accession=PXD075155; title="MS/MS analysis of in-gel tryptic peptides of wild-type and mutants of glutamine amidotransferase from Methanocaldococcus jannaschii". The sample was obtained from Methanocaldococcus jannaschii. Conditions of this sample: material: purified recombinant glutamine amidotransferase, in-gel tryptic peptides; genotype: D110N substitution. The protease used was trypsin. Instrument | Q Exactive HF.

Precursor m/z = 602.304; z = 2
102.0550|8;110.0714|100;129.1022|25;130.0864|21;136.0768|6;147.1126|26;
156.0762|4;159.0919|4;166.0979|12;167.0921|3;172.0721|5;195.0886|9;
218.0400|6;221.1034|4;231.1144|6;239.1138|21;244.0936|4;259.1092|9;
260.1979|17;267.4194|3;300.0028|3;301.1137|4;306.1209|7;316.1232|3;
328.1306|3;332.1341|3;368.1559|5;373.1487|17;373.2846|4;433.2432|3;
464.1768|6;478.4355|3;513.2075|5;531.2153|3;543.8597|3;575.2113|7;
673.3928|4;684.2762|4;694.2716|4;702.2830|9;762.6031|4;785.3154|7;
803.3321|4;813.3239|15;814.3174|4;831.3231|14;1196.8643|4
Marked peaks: {"y1": 147.11, "y2": 260.20, "y3": 373.28, "y6": 673.39, "b2": 239.11, "b3": 368.16, "b4": 531.22, "b6": 702.28, "b7": 831.32, "y1-H2O": 129.10, "y1-NH3": 130.09, "b2-H2O": 221.10, "b4-H2O": 513.21, "b6-H2O": 684.28, "b7-H2O": 813.32, "a7": 803.33, "GN internal": 172.07, "NE internal": 244.09, "GNE internal": 301.11, "EYGN internal": 464.18, "immonium E": 102.06, "immonium H": 110.07, "immonium Y": 136.08}
Match: HTEYGNEILK [99%]
Modifications: none
Chemical formula: C53H82N14O18
Intensity explained: 71%
Bonds covered: 7 of 9
From protein: GMP synthase [glutamine-hydrolyzing] subunit A (guaAA, Q58970)
Residues: 168-177
Species: Methanocaldococcus jannaschii
Observed mass: 1202.593 Da
Residues whose order the peaks leave open: H1-T2, G5-N6